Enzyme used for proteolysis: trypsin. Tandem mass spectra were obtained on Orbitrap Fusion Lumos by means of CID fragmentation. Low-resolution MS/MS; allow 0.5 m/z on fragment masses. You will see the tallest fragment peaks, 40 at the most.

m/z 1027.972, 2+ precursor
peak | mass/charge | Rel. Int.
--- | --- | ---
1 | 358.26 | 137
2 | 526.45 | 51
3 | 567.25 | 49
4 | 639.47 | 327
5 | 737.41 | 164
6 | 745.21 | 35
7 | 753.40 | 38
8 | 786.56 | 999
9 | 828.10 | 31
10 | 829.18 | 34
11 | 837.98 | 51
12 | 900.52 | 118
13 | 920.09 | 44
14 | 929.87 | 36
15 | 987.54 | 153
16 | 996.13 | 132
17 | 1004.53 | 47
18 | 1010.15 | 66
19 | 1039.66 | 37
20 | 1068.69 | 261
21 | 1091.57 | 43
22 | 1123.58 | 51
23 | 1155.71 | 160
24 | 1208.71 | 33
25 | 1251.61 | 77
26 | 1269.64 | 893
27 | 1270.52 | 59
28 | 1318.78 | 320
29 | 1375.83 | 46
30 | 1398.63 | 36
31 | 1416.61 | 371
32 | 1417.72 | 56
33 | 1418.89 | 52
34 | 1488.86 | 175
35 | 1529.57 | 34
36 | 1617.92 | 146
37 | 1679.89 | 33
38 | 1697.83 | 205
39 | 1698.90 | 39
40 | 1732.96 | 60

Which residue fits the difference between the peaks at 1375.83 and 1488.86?
The gap equals 113.03 and corresponds to leucine or isoleucine (L/I), which has a residue mass of 113.08.

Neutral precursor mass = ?
By the relation M = (m/z − 1.00728) × 2, M is 2053.929 Da.

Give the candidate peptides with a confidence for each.
[+229.1629]-QPAIM[+15.9949]PGQSYGLEDGSC[+57.0215], 99%

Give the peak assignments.
b1 (358.26), b3 (526.45), y5 (567.25), b4 (639.47), y7 (737.41), b5 (786.56), y8 (900.52), y9 (987.54), b8 (1068.69), b9 (1155.71), y12-H2O (1251.61), y12 (1269.64), y12 13C (1270.52), b10 (1318.78), b11 (1375.83), y13-H2O (1398.63), y13 (1416.61), y13 13C (1417.72), b12 (1488.86), b13 (1617.92), y16-H2O (1679.89), y16 (1697.83), y16 13C (1698.90), b14 (1732.96)

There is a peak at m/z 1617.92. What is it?
The ion at m/z 1617.92 is b13, corresponding to the first 13 residues (QPAIMPGQSYGLE), charge 1+.

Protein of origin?
Heterogeneous nuclear ribonucleoprotein L (HNRNPL, P14866), residues 456 to 472.

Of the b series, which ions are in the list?
b1, b3, b4, b5, b8, b9, b10, b11, b12, b13 and b14.

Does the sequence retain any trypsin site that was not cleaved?
It has none.